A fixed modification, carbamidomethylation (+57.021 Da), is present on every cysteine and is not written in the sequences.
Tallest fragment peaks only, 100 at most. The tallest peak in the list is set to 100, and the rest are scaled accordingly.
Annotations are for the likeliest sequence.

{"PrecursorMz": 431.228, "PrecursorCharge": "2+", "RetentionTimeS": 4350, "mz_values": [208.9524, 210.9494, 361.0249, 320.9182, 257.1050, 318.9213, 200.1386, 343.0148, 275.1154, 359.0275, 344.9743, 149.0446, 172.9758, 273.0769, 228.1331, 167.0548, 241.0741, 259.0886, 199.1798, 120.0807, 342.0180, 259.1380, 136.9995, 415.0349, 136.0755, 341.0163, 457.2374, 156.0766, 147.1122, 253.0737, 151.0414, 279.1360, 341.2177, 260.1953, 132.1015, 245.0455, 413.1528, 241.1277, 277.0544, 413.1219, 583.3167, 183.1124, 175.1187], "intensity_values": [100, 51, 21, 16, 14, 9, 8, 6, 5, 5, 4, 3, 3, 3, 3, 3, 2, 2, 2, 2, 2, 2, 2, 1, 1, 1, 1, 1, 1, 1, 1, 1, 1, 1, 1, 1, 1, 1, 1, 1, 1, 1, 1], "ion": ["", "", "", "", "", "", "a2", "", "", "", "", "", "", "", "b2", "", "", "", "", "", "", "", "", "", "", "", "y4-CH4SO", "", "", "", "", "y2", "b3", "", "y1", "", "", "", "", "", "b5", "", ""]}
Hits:
1) NLINQM(ox)L 45%
Precursor neutral mass: 860.441 Da

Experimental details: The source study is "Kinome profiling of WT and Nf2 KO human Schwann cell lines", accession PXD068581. The specimen is from Homo sapiens. Recorded for this sample: strain: hTERT ipn02.3 2lambda Schwann cell line; material: cultured Schwann cells; genotype: NF2 knockout; clone: NF2 knockout clone 3; medium: DMEM with 10% fetal bovine serum; extract: multiplexed kinase inhibitor bead (MIB) enrichment. The peptides result from digestion with trypsin. For these measurements the instrument was Q Exactive HF and fragmentation was done by HCD.